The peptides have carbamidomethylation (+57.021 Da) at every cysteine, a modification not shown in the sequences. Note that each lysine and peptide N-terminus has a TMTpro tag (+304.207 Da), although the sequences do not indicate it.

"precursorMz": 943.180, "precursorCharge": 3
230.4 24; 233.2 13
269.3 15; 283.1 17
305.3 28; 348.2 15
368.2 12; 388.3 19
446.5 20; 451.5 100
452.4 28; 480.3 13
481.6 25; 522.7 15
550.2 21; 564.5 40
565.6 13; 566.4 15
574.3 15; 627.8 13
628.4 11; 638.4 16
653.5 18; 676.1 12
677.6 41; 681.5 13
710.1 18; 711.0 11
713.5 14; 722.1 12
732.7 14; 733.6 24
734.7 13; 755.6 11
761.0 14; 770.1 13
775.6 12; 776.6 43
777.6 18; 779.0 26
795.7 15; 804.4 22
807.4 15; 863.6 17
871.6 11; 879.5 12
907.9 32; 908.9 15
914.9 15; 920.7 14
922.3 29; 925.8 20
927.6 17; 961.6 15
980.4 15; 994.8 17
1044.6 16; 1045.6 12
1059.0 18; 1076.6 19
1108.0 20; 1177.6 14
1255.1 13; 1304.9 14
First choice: M(+15.99)ADSTTMLSISDPIHMVLIK
Chance of being right: 0.99
Modifications: oxidation on M1; Bonds covered: 9 of 19; Protein match: Centrosomal protein of 76 kDa (Cep76, Q0VEJ0); Organism: Mus musculus; Residues the ladder does not order: M1-D3, S4-T6, M7-D12, P13-I14
Fragment matches: y1 451.5, y2 564.5, y3 677.6, y4 776.6, y5 907.9, y6 1044.6, y8 1255.1, b3 638.4, b6 927.6, y2 13C 565.6, y4 13C 777.6, y5 13C 908.9, y6 13C 1045.6

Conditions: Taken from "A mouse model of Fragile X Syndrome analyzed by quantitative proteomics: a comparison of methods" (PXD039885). Sample: Mus musculus. Experimental condition: material: cerebellum; tmt mix: wild type and Fmr1 knockout. Peptides were generated by digestion with trypsin. Precursors were fragmented using HCD; instrument: Orbitrap Eclipse. Low-resolution MS/MS; allow 0.5 m/z on fragment masses.